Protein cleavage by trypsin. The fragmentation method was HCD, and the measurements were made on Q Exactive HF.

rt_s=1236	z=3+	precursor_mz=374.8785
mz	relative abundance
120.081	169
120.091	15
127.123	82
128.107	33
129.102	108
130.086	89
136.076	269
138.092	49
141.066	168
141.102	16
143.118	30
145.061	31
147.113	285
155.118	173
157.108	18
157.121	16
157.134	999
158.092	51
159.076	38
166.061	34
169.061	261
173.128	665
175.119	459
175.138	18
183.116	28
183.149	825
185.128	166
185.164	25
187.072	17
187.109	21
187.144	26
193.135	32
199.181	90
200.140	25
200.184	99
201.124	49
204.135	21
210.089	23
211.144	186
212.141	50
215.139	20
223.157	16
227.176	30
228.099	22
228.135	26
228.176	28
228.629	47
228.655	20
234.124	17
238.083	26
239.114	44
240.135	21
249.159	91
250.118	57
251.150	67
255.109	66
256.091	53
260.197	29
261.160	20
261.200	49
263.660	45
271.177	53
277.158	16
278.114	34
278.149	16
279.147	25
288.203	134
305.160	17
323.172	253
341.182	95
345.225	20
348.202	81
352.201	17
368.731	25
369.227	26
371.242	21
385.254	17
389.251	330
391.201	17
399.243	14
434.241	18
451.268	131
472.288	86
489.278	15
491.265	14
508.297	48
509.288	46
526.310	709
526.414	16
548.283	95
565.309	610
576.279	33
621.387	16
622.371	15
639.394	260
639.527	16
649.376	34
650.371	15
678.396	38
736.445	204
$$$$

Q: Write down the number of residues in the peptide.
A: Residues: 10.

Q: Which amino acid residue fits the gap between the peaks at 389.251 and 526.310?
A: Gap: 137.059 | Match: histidine (H) | Residue mass: 137.059

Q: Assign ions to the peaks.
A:
157.108	y1-H2O
158.092	y1-NH3
159.076	a2
169.061	b2-H2O
175.119	y1
187.072	b2
256.091	b3-H2O
263.660	y4++
271.177	y2-NH3
288.203	y2
348.202	PLH internal
352.201	LHT internal
368.731	y6++
371.242	y3-H2O
389.251	y3
508.297	y4-H2O
509.288	y4-NH3
526.310	y4
621.387	y5-H2O
622.371	y5-NH3
639.394	y5
736.445	y6

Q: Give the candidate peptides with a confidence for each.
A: EGSIPLHTLR
Certainty: fairly confident